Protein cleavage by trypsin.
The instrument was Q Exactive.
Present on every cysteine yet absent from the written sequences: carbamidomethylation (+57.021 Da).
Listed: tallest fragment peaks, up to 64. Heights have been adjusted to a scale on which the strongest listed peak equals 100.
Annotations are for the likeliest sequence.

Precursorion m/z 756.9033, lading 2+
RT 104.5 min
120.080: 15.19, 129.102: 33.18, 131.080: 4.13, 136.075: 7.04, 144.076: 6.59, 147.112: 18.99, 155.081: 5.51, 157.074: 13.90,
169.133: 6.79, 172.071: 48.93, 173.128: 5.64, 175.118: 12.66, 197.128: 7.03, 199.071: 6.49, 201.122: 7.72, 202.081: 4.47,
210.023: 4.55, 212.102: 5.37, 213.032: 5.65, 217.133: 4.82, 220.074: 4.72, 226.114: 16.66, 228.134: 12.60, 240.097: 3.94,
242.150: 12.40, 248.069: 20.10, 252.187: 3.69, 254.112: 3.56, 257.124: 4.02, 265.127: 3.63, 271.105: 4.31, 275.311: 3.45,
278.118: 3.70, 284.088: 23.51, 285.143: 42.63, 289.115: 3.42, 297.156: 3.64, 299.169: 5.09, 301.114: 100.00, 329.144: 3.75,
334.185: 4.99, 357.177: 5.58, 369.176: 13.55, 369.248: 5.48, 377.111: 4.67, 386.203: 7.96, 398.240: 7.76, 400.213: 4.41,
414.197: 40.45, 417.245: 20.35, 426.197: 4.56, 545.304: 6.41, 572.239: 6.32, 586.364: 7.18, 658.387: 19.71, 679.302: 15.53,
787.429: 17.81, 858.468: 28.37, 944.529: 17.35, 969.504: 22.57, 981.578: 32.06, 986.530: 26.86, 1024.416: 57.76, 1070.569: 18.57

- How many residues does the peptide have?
  The peptide is 13 residues long.

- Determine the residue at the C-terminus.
  K (lysine).

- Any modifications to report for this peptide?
  Yes, namely carbamylation on the N-terminus.

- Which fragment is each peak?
  301.114	b2
172.071	b1
414.197	b3
129.102	y1-H2O
858.468	y8
986.530	y9
284.088	b2-NH3
969.504	y9-NH3
417.245	y4
658.387	y6
147.112	y1
787.429	y7
242.150	int. IQ
386.203	a3
144.076	a1
545.304	y5
400.213	y4-NH3
329.144	int. QAE

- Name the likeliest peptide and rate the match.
  (carb)-QELIQAEIQNGVK
Probability: 90%

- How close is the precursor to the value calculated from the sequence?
  The deviation from the calculated m/z of 756.9045 is -1.5 ppm.